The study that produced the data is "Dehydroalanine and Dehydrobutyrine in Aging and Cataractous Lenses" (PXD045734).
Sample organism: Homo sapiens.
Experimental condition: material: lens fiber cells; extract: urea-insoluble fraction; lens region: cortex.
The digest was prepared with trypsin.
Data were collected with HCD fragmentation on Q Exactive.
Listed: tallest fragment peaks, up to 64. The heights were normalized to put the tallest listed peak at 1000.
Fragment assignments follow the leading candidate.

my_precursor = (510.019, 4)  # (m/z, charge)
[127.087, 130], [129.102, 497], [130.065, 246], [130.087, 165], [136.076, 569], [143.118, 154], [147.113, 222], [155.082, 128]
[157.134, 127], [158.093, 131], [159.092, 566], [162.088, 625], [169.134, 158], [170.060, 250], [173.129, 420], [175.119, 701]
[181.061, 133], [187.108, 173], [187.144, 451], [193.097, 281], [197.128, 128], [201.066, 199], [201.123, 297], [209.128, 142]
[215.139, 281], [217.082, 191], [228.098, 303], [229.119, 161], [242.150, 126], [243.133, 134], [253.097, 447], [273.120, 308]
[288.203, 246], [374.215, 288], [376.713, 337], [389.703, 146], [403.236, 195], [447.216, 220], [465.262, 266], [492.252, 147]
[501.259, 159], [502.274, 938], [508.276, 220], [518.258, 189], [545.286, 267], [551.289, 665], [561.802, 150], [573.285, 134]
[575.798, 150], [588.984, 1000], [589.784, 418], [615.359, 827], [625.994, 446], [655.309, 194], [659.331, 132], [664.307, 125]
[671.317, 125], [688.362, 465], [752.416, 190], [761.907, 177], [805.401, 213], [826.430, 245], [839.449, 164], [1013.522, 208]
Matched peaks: y1-NH3 = 158.09, y1 = 175.12, b2 = 273.12, y3 = 374.22, y6^2+ = 376.71, y12^3+ = 465.26, y4 = 502.27, y13^3+ = 508.28, y14^3+ = 551.29, y15^3+ = 588.98, y5 = 615.36, y6 = 752.42, y13^2+ = 761.91, y14^2+ = 826.43, y7 = 839.45
Peptide: [Carbamidomethyl]-SQLEEGREVLSHLQAQR, 70%
Precursor neutral mass: 2036.047 Da